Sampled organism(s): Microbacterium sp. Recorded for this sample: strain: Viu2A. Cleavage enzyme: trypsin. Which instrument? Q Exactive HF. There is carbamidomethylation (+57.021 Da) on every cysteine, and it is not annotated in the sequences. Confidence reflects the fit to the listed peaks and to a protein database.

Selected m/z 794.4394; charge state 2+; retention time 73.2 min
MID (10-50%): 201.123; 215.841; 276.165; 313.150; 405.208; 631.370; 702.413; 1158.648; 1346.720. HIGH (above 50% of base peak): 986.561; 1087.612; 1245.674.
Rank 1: AAVTSATGNLALIETR
Probability: 0.99
Other contenders: none
Mods: none; Molecular formula: C67H118N20O24; Calculated mass: 1586.8628 Da; Bonds covered: 9 of 15; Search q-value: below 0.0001; Precursor neutral mass: 1586.864 Da; Order not fixed by the main ion series: A1-V3, G8-L10, T15-R16
Interpreted peaks: 276.165 (y2+), 405.208 (y3+), 631.370 (y5+), 702.413 (y6+), 986.561 (y9+), 1087.612 (y10+), 1158.648 (y11+), 1245.674 (y12+), 1346.720 (y13+), 201.123 (int. VT)